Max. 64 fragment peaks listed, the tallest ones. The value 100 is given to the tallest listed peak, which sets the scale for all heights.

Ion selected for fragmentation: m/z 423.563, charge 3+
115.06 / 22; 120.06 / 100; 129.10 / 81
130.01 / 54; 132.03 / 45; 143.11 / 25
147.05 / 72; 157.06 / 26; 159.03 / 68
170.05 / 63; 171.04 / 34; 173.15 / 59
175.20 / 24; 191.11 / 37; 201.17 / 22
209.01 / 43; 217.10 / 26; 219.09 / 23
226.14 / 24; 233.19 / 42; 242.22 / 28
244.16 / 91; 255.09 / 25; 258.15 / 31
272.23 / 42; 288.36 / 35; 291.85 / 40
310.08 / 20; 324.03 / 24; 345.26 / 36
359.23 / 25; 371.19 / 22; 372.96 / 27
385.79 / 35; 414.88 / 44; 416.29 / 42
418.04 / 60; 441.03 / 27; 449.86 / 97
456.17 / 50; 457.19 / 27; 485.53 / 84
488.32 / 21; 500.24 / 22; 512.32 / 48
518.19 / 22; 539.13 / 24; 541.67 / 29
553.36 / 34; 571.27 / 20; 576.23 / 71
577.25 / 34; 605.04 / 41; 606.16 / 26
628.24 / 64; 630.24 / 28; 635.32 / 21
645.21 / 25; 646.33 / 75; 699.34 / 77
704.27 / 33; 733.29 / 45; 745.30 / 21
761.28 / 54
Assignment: WIAHDTEIRK
Probability: 0.99
Could also be: n/a
PTMs: none
Elemental formula: C57H89N17O16
Monoisotopic mass: 1267.6673 Da
Share of listed intensity explained: 23%
From protein: Gigaxonin (GAN, Q9H2C0)
Protein positions: 202-211
Neutral mass: 1267.667 Da
Order not fixed by the main ion series: T6-E7, I8-R9
Peak assignments:
y7++ 449.86
y8++ 485.53
y5 646.33
y1 147.05
Imm-W 159.03
y6 761.28
a2 272.23
y3 416.29
y9++ 541.67
y5++ or y8+++ 324.03
b3 371.19

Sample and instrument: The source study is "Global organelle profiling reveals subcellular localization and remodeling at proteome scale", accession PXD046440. The study covers Homo sapiens and Human coronavirus OC43. The study maps the subcellular location of human proteins by immuno-capture of organelles and subcellular structures from HEK293 cells carrying CRISPR-introduced endogenous tags, followed by mass spectrometry. It also profiles how protein localization changes after infection with coronavirus OC43. A centrifugation-based nuclear/organelle/cytosol fractionation complements the immunoprecipitations. Recorded for this sample: strain: HEK293; material: cells. The digestion used trypsin. Spectra were acquired by HCD fragmentation; the instrument was Orbitrap Fusion Lumos. Low-resolution MS/MS; allow 0.5 m/z on fragment masses.